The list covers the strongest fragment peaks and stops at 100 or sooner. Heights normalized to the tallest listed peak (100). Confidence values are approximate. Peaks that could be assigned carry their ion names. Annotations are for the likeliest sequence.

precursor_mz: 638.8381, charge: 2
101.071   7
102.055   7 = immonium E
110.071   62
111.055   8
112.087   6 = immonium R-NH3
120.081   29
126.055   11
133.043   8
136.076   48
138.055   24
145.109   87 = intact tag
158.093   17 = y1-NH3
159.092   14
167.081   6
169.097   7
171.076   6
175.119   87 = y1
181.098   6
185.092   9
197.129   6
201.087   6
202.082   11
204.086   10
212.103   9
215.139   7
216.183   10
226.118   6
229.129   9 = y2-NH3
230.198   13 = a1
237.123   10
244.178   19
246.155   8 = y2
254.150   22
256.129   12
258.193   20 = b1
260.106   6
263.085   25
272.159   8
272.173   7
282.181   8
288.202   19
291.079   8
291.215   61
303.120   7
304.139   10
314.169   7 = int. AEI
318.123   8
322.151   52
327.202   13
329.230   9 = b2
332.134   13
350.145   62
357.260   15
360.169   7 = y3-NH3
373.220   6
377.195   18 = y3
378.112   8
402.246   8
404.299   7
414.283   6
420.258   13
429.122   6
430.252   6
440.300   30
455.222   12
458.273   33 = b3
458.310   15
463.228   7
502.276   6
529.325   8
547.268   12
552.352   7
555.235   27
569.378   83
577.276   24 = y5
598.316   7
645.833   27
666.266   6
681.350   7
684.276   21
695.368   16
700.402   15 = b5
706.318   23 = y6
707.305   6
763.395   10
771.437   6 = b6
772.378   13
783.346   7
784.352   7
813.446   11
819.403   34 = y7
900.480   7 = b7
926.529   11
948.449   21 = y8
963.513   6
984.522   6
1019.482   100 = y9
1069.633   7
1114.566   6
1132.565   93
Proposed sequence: (itraq4)-IAEIEAEMAR
Match confidence: 99%
Formula: C51[13C]3H93N14[15N]O18S
Theoretical neutral mass: 1275.6615 Da
Share of listed intensity explained: 31%
From protein: Developmentally-regulated GTP-binding protein 1 (Drg1, P32233)
Observed mass: 1275.662 Da
Stretches of unproven order: none

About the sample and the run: Organism(s): Mus musculus. The sample: material: sperm; itraq mix: Cmtm4 knockout and wild type. Protease used: trypsin. Note that the instrument was Q Exactive.